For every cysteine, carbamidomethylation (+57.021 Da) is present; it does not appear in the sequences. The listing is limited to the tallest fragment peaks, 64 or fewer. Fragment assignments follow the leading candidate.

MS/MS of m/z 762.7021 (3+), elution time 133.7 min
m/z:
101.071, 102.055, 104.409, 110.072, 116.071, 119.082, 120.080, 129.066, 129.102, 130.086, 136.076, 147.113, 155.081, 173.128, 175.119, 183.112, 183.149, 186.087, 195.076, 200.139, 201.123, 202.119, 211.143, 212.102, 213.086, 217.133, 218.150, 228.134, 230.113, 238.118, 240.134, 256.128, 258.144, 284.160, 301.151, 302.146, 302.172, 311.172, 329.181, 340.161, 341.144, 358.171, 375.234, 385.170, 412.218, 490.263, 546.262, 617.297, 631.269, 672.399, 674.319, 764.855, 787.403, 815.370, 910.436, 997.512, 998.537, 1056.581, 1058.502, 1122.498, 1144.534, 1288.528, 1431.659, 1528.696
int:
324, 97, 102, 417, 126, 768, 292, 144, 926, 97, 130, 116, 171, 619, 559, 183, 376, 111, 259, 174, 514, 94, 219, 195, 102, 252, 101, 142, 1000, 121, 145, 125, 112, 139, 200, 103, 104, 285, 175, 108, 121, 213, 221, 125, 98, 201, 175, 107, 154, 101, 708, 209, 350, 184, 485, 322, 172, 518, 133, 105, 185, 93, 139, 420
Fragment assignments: 101.071: imm. Q, 102.055: imm. E, 110.072: imm. H, 120.080: imm. F, 175.119: y1, 202.119: a2, 212.102: b2-H2O, 213.086: b2-NH3, 228.134: int AGV, 230.113: b2, 238.118: int TPG-H2O, 240.134: int GVT-H2O, 256.128: int TPG, 258.144: int GVT, 284.160: int TVT-H2O, 301.151: b3, 302.172: int TVT, 329.181: int AGVT, 340.161: b4-H2O, 341.144: b4-NH3, 358.171: b4, 375.234: y3, 385.170: int PGTE, 490.263: y4, 764.855: y14^2+, 815.370: y15^2+, 910.436: y8, 1144.534: y10, 1431.659: y13, 1528.696: y14
Leading candidate: TQAGVTVTPGTEFSPHADDSIR - confident, 99%
Formula: C97H152N28O36
Theoretical neutral mass: 2285.0924 Da
Error: -3.5 ppm
Intensity explained: 44%
Protein's organism: Bordetella bronchiseptica
Observed mass: 2285.084 Da
Residues whose order the peaks leave open: T1-Q2, V5-V7, G10-E12, F13-S14, P15-D18, S20-I21

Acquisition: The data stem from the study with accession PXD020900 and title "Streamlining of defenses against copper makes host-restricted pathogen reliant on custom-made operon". The sample is from Bordetella bronchiseptica. The sample: material: cells; medium: Stainer-Scholte medium. The proteins had been digested by trypsin. Measured on Q Exactive.